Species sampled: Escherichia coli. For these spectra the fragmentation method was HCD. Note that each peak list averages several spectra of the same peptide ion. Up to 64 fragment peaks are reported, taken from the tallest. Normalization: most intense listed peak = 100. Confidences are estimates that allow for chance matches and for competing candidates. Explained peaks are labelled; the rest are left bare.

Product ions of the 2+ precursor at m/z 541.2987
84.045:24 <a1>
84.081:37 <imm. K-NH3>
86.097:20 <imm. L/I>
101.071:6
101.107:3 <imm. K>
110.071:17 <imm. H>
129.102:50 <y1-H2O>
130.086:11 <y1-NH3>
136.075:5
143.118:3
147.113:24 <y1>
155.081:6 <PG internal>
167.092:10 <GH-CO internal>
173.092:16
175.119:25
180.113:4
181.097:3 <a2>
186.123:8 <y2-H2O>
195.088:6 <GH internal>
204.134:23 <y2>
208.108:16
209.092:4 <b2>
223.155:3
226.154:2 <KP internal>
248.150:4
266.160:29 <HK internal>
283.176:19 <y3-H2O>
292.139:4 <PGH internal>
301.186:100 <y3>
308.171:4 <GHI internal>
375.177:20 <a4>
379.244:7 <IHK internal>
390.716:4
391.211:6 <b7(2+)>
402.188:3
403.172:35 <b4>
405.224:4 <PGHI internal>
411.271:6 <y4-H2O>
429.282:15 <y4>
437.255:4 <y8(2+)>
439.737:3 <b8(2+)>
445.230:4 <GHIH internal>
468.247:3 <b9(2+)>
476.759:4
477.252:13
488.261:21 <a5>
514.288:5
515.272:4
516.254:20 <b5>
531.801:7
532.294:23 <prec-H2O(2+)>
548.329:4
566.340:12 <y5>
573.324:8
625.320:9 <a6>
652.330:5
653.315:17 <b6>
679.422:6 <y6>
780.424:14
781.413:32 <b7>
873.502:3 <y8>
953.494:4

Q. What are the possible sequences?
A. Q(pyro)PGHIHKPGK, 0.99